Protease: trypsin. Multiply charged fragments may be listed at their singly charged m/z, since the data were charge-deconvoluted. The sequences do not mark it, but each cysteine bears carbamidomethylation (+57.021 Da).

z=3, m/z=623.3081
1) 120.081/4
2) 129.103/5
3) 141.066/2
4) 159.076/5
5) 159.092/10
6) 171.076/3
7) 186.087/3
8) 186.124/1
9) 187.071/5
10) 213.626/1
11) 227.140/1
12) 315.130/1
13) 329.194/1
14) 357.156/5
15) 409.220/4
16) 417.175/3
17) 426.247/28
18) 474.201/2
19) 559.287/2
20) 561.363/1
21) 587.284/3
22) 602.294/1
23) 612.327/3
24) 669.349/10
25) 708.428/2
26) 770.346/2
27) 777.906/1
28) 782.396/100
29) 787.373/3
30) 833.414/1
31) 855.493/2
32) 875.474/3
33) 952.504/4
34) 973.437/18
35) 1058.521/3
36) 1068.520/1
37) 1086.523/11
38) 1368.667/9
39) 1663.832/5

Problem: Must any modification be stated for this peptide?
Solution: Yes, it bears oxidation on P12.

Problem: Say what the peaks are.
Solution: 329.19 = y3 | 426.25 = y4 | 213.63 = y4(2+) | 612.33 = y5 | 669.35 = y6 | 782.40 = y7 | 952.50 = y9 | 1368.67 = y13 | 187.07 = b2 | 315.13 = b3 | 973.44 = b10 | 1086.52 = b11 | 409.22 = y4-NH3 | 1663.83 = y16-H2O | 1068.52 = b11-H2O | 159.08 = a2 | 1058.52 = a11 | 171.08 = int P[Oxidation]G | 186.09 = int QG | 186.12 = int GK | 227.14 = int LP[Oxidation] | 357.16 = int P[Oxidation]GW | 417.18 = int PGFD | 474.20 = int PGFDG | 587.28 = int PGFDGL | 120.08 = imm. F | 159.09 = imm. W

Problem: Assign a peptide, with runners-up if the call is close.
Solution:
1. GEQGKPGFDGLP[Oxidation]GWPGPR	0.90

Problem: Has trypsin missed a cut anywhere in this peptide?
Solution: No missed sites.

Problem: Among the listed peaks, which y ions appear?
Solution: y3, y4, y5, y6, y7, y9 and y13.